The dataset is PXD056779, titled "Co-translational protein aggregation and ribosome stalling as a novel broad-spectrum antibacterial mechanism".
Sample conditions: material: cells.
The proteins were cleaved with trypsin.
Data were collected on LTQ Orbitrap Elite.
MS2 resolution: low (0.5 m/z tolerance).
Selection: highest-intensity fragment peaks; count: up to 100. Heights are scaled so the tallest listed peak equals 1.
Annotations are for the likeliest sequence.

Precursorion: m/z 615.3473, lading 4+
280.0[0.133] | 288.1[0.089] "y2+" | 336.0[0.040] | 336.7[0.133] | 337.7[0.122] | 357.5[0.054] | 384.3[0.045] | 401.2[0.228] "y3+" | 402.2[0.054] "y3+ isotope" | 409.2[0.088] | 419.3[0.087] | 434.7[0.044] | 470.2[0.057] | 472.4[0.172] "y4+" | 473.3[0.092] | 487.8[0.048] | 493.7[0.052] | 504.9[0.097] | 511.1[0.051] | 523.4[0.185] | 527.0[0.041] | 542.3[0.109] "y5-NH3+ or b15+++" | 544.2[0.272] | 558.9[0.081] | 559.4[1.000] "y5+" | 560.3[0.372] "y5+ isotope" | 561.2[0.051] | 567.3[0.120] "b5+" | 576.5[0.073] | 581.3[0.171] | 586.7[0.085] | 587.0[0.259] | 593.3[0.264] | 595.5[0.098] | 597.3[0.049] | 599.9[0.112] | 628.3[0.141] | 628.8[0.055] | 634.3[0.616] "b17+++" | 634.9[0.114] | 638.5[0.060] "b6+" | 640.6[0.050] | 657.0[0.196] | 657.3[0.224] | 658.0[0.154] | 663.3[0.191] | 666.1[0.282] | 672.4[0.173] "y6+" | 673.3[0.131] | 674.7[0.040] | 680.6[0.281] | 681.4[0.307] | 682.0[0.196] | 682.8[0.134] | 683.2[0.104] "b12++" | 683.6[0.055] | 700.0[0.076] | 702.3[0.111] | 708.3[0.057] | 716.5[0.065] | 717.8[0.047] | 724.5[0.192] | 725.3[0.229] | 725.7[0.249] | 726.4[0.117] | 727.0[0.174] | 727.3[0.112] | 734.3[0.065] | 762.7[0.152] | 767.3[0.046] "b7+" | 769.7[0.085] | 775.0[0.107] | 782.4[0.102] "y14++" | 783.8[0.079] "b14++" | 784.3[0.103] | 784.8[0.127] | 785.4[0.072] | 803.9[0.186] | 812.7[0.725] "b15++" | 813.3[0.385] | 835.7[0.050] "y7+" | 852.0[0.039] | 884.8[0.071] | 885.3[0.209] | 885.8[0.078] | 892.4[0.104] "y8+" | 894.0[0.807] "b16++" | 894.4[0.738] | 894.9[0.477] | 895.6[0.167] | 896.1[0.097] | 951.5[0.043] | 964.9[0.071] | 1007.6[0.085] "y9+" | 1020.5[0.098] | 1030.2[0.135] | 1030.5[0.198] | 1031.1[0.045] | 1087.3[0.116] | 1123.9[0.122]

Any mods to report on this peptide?
No modification to report.

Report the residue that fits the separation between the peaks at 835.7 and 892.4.
The two peaks differ by 56.7; this matches glycine (G), residue mass 57.0.

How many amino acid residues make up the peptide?
Residues: 22.

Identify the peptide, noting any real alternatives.
1. RLSPIAEQLDKISDGYISALLR, 0.99

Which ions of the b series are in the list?
b5, b6, b7, b12, b14, b15, b16 and b17.

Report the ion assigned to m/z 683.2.
The ion b12++ gives the peak at m/z 683.2; it corresponds to the first 12 residues (RLSPIAEQLDKI), charge 2+.

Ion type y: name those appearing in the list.
y2, y3, y4, y5, y6, y7, y8, y9 and y14.

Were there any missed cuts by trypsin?
Cleavage was missed after R1 and K11, for a total of 2.